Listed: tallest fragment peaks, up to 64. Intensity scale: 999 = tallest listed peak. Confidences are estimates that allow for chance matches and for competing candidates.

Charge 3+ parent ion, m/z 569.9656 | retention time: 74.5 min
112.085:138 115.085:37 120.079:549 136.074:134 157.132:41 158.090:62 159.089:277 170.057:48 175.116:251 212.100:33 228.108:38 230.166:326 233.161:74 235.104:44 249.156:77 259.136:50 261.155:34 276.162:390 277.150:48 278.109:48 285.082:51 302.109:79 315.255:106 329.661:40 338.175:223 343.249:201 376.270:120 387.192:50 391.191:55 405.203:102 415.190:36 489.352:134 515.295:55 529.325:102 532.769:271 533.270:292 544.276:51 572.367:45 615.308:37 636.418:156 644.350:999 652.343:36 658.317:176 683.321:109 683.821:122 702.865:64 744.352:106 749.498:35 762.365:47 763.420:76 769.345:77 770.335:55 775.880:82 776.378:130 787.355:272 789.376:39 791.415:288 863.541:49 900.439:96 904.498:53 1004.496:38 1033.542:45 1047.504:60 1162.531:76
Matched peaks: y1 at 175.116, y2 at 276.162, y3 at 405.203, y5++ at 338.175, y8++ at 532.769, y10++ at 683.321, b1 at 343.249, b2 at 529.325, b3 at 644.350, b4 at 791.415, b5 at 904.498, b6 at 1033.542, b8++ at 652.343, y1-NH3 at 158.090, y2-NH3 at 259.136, y3-H2O at 387.192, y4-NH3 at 544.276, y5-NH3 at 658.317, y5-NH3++ at 329.661, y6-NH3 at 787.355, y7-NH3 at 900.439, y8-NH3 at 1047.504, y9-NH3 at 1162.531, a1 at 315.255, a4 at 763.420, internal-FI-CO at 233.161, internal-FI at 261.155, internal-WD at 302.109, imm R-NH3 at 112.085, imm F at 120.079, imm W at 159.089, tag ion at 230.166, y8++ isotope at 533.270, y10++ isotope at 683.821
Putative peptide: [+229.1629]-LWDFIENRETR
Certainty: 0.99
Next best: none close
Precursor mass error: -11.3 ppm | Explained intensity: 76% | Cleavages seen: 9 of 10 | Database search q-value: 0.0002 | Organism: Mus musculus | Observed mass: 1706.875 Da | Stretches of unproven order: N7-R8

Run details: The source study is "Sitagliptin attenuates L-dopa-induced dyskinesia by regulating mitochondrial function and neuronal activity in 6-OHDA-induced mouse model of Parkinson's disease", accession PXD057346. Material from Mus musculus was analysed. Sample conditions: run type: fraction series; material: striatum; mixed conditions: vehicle + L-dopa and sitagliptin + L-dopa; fraction: fraction 09. Cleaved with trypsin. Spectra were recorded on Orbitrap Exploris 240 using HCD fragmentation.